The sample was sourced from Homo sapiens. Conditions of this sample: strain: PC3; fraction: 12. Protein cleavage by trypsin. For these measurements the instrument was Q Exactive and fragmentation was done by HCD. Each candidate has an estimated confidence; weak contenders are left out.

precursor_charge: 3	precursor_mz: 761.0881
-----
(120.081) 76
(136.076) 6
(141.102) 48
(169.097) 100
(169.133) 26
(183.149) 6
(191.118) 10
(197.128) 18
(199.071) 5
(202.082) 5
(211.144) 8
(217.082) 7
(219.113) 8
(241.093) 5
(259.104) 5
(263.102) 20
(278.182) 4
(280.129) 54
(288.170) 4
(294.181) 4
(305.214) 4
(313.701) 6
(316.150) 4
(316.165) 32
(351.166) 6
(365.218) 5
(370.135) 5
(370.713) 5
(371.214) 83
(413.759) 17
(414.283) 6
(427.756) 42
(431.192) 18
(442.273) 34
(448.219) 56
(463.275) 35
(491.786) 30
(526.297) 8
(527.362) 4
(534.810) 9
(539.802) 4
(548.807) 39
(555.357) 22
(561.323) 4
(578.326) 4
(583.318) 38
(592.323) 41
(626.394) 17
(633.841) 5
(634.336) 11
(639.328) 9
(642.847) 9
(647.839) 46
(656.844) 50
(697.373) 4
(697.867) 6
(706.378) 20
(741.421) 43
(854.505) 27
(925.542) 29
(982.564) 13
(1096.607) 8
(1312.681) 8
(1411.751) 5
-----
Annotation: 280.129 is y(2); 351.166 is y(3); 448.219 is y(4); 442.273 is b(1); 555.357 is b(2); 278.182 is b(2)(2+); 626.394 is b(3); 313.701 is b(3)(2+); 741.421 is b(4); 371.214 is b(4)(2+); 854.505 is b(5); 427.756 is b(5)(2+); 925.542 is b(6); 463.275 is b(6)(2+); 982.564 is b(7); 491.786 is b(7)(2+); 1096.607 is b(8); 548.807 is b(8)(2+); 592.323 is b(9)(2+); 1312.681 is b(10); 656.844 is b(10)(2+); 1411.751 is b(11); 706.378 is b(11)(2+); 263.102 is y(2)-NH3; 431.192 is y(4)-NH3; 539.802 is b(8)-H2O(2+); 583.318 is b(9)-H2O(2+); 647.839 is b(10)-H2O(2+); 697.373 is b(11)-H2O(2+); 697.867 is b(11)-NH3(2+); 527.362 is a(2); 141.102 is internal PA-CO; 169.097 is internal PA; 169.133 is internal PV-CO; 183.149 is internal LP-CO; 191.118 is internal AF-CO; 197.128 is internal PV; 199.071 is internal SE-H2O; 202.082 is internal NS; 211.144 is internal LP; 217.082 is internal SE; 219.113 is internal AF; 241.093 is internal GNS-H2O; 259.104 is internal GNS; 294.181 is internal PVP; 316.150 is internal SEV; 316.165 is internal PAF; 365.218 is internal PVPA; 120.081 is F immonium; 305.214 is cleaved tag
Likeliest peptide: [+304.2071]-HIADLAGNSEVILPVPAFN
Chance of being right: 99%
Elemental formula: C98[13C]7H166N24[15N]2O30
Calculated monoisotopic mass: 2280.2439 Da
Intensity explained: 92%
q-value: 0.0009
Observed mass: 2280.242 Da
Peptide ends: one end was not made by the enzyme
Order taken from the database: I12-V15, F18-N19